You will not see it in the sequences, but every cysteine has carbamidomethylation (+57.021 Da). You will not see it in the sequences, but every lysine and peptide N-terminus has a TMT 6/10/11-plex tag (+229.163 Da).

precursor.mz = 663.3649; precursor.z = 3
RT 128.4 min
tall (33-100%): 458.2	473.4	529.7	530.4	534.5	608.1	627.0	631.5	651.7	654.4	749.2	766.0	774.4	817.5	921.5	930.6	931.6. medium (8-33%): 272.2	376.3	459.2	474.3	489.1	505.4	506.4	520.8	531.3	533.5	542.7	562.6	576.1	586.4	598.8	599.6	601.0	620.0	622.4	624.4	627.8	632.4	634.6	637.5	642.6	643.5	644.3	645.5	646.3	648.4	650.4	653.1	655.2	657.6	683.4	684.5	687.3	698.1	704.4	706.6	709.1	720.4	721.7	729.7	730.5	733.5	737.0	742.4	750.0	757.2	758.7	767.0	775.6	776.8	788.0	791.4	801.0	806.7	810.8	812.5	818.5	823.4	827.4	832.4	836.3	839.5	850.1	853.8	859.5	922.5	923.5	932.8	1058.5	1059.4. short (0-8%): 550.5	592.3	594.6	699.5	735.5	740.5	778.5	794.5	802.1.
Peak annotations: 272.2: y(2), 458.2: y(4), 687.3: y(6), 774.4: y(7), 921.5: y(8), 1058.5: y(9), 529.7: y(9)++, 586.4: y(10)++, 823.4: y(14)++, 704.4: b(4), 817.5: b(5), 930.6: b(6), 534.5: b(7)++, 608.1: b(8)++, 651.7: b(9)++, 766.0: b(11)++, 699.5: b(10)-H2O++, 850.1: b(13)-H2O++, 657.6: p-H2O+++, 459.2: y(4) M+1, 775.6: y(7) M+1, 818.5: b(5) M+1, 922.5: y(8) M+1, 931.6: b(6) M+1, 1059.4: y(9) M+1
Putative peptide: ITPYLLHFSNDSVPR
Confidence: confident, 99%
Chemical formula: C89[13C]4H143N22[15N]O25
Bond coverage: 9 of 14
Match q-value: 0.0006
Protein: Phosphoinositide 3-kinase regulatory subunit 4 (PIK3R4, Q99570)
Residues: 418-432
Protein's organism: Homo sapiens
Order taken from the database: T2-Y4, N10-D11, S12-V13, P14-R15

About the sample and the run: Sample source (organism): Homo sapiens. The study used BioID2 proximity labeling in intact cells to find proteins that selectively interact with the GTP-bound (active) form of Gαi1. Biotinylated proteins from cells expressing BioID2-tagged Gαi1 constructs, including a constitutively active mutant, were compared by TMT 10-plex quantitative proteomics. All conditions are multiplexed in one pooled, fractionated sample. The digest was prepared with trypsin. Instrument and fragmentation method: Orbitrap Fusion, CID. The fragment scans are low resolution (about ±0.5 m/z).